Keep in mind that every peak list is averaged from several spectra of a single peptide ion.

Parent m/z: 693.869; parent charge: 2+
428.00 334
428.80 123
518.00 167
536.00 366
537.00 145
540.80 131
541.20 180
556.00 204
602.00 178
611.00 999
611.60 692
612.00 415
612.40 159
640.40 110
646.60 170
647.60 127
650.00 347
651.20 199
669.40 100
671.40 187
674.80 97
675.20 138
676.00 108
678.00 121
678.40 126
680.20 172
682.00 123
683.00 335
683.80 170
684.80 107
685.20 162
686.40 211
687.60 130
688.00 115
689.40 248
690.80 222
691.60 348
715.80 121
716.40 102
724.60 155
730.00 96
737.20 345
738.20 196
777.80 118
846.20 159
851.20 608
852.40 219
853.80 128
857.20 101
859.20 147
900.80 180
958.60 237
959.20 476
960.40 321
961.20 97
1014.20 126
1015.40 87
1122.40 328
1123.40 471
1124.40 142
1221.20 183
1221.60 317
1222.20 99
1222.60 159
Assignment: SATIYNPVIYVF - confident, 99%
Modifications: none | Elemental formula: C68H99N13O18 | Protein match: Red-sensitive opsin-1 (opn1lw1, Q9W6A7) | Protein's organism: Danio rerio
Labelled peaks: 851.20 -> y_7, 959.20 -> b_9, 536.00 -> b_5, 650.00 -> b_6, 737.20 -> y_6, 428.00 -> y_3, 1122.40 -> b_10, 1221.60 -> b_11, 738.20 -> y_6 isotope, 541.20 -> y_4, 518.00 -> b_5-H2O, 846.20 -> b_8, 537.00 -> b_5 isotope, 1014.20 -> y_8

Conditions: The sample is from Danio rerio. Fragmentation: CID. Fragment tolerance: 0.5 m/z.